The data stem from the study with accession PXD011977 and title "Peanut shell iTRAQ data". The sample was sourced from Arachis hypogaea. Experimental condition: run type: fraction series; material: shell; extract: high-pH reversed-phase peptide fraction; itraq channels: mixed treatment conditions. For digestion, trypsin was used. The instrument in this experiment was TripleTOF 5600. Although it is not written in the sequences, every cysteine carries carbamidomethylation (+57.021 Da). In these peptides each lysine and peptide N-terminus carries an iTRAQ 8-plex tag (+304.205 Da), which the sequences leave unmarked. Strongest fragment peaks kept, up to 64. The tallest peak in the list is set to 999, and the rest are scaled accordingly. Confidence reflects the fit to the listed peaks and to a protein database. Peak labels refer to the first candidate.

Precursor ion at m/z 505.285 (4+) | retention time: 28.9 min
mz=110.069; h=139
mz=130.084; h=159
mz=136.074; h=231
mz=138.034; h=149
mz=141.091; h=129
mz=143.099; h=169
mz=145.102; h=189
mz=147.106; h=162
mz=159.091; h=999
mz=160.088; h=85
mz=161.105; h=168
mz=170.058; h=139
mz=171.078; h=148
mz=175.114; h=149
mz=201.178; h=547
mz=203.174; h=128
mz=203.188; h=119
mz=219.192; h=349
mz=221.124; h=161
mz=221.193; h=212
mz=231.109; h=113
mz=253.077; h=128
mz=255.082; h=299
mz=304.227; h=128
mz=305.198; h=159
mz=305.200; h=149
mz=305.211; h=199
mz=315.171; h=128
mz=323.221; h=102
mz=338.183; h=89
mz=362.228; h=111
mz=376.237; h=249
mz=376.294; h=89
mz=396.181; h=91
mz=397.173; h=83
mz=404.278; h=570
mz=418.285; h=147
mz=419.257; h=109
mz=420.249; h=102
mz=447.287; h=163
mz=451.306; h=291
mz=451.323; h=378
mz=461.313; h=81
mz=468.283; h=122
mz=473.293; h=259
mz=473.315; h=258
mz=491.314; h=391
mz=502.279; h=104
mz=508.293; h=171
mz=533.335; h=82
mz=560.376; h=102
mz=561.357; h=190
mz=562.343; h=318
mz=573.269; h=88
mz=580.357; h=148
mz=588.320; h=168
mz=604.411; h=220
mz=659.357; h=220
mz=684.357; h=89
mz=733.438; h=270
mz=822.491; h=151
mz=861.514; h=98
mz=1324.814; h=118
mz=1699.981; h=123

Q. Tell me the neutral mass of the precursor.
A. Applying (m/z − 1.00728) × 4 yields 2017.111 Da.

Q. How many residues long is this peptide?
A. Residues: 13.

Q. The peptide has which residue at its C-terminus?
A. Lysine, symbol K.

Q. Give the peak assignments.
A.
y1 451.323
y4 822.491
b1 404.278
b2 491.314
b3 604.411
b4 733.438
b6 861.514
y2-NH3 562.343
a1 376.294
imm(W) 159.091

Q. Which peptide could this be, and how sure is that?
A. VSIEAGSTFGWQK
Conf.: 0.99

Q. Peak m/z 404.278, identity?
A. m/z 404.278: b1, the first residue (V), charge 1+.

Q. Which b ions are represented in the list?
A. b1, b2, b3, b4 and b6.